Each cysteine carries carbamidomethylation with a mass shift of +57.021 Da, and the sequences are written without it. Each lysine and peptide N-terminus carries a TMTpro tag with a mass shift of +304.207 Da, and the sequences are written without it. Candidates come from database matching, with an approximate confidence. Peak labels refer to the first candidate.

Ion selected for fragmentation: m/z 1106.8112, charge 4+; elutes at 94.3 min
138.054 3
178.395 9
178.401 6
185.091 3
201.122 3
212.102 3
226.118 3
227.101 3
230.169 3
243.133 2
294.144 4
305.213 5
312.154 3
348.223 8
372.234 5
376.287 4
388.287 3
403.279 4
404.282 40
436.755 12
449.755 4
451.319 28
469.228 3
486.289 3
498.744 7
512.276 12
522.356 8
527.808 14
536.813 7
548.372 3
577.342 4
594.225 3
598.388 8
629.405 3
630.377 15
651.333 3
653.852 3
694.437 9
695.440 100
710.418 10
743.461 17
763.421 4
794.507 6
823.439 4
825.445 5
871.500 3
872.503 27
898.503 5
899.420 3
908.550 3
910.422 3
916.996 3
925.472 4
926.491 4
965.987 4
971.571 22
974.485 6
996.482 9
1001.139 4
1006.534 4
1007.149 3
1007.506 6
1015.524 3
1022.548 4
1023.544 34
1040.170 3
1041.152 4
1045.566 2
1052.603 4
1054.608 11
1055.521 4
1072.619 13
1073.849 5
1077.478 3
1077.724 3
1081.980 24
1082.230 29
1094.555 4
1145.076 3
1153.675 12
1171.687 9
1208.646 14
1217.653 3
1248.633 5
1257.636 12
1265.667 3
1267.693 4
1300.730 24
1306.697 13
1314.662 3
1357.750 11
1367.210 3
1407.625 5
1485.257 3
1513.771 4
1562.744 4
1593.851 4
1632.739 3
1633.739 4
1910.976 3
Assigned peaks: {"y1": 451.319, "y2": 598.388, "y3": 695.440, "y3^2": 348.223, "y4": 794.507, "y5": 908.550, "y7": 1052.603, "y9": 1267.693, "y12": 1593.851, "y14^2": 965.987, "y15^2": 1015.524, "y17^2": 1094.555, "y18^2": 1145.076, "y20^2": 1257.636, "y21^2": 1314.662, "y26^2": 1562.744, "b1": 404.282, "b3": 630.377, "b4": 743.461, "b5": 872.503, "b6": 971.571, "b7": 1072.619, "b8": 1171.687, "b9": 1300.730, "b10": 1357.750, "b15": 1910.976, "y14-H3PO4^2": 916.996, "y17-H3PO4^2": 1045.566, "y20-H3PO4^2": 1208.646, "y20-H2O^2": 1248.633, "y21-H3PO4^2": 1265.667, "y25-H3PO4^2": 1485.257, "y26-H3PO4^2": 1513.771, "b7-H2O": 1054.608, "b8-H2O": 1153.675, "b23-H3PO4^2": 1367.210, "a1": 376.287, "internal-VT": 201.122, "internal-PN": 212.102, "internal-PQ": 226.118, "internal-PE": 227.101, "internal-EI": 243.133, "internal-PEIE": 469.228, "cleaved tag": 305.213}
Proposed sequence: VPEIEVTVEGPNNNNPQTSAVRT[Phospho]PTQTNGSNVPFK
Reliability: strong
Not ruled out: n/a
Formula: C175[13C]14H306N49[15N]4O66P; Error: -3.4 ppm; Intensity explained: 57%; Bonds covered: 23 of 34; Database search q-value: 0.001; Species: Homo sapiens; Precursor neutral mass: 4423.216 Da; Order taken from the database: P2-E3, P11-N14, P16-Q17, S19-A20, R22-T23, P24-Q26, T27-N28, G29-S30

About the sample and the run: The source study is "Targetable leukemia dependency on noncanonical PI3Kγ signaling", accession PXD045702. The material is from Homo sapiens. Sample details: extract: phosphopeptide enrichment (Fe-NTA). Proteins were cut into peptides with trypsin. Note that the data were acquired on Orbitrap Fusion Lumos with HCD fragmentation.